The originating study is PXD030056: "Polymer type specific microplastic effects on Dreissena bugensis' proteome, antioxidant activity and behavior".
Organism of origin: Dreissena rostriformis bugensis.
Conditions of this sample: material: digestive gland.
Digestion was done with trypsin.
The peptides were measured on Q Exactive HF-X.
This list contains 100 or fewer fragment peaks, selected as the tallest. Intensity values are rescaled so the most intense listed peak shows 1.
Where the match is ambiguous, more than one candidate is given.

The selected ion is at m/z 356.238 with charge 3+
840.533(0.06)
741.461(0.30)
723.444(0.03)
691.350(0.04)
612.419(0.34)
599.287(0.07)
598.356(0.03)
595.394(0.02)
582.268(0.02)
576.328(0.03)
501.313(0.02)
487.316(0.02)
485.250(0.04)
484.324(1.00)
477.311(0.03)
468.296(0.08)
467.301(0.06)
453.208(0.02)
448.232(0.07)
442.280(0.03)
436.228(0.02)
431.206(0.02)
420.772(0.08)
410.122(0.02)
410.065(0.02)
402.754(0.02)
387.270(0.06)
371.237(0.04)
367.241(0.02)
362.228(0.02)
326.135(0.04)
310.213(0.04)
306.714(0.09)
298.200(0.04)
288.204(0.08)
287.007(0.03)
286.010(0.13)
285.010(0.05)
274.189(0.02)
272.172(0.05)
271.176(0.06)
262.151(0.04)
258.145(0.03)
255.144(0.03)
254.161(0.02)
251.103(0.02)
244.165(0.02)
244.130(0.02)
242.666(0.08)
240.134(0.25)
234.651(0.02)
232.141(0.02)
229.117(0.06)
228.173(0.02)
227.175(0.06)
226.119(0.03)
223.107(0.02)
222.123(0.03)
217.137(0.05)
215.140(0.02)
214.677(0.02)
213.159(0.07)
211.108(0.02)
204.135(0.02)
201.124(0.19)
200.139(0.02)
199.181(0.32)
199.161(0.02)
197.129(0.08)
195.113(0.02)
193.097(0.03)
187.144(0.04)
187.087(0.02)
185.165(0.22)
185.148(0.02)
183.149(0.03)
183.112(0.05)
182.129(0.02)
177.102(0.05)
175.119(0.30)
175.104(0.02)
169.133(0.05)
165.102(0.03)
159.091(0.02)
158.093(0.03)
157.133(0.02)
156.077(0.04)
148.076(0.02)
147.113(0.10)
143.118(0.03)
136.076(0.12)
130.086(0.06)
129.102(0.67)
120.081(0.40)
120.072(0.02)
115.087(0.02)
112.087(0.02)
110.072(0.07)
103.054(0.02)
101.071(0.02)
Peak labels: y4 at 484.324, y5 at 612.419, a2 at 199.181, y1 at 175.119, y6 at 741.461, int EK-H2O at 240.134, int IV-CO at 185.165, int VE-CO at 201.124, y5++ at 306.714, y2 at 288.204, int PV at 197.129, y7++ at 420.772, y4++ at 242.666, int IV at 213.159, y2-NH3 at 271.176, y4-NH3 at 467.301, int VE at 229.117, y7 at 840.533, y3 at 387.270, b2 at 227.175, int PV-CO at 169.133, y6++ at 371.237, int PVL at 310.213, y5-NH3++ at 298.200, y6-H2O at 723.444, int EK at 258.145, y8++ at 477.311, y1-NH3 at 158.093, y5-NH3 at 595.394, y6-H2O++ at 362.228, immonium R-NH3 at 112.087, int VE-H2O at 211.108
Best hit: IIVEKPVLR (confident)
Share of listed intensity explained: 55%; Protein: Uncharacterized protein (DPMN_007256, A0A9D4MY60)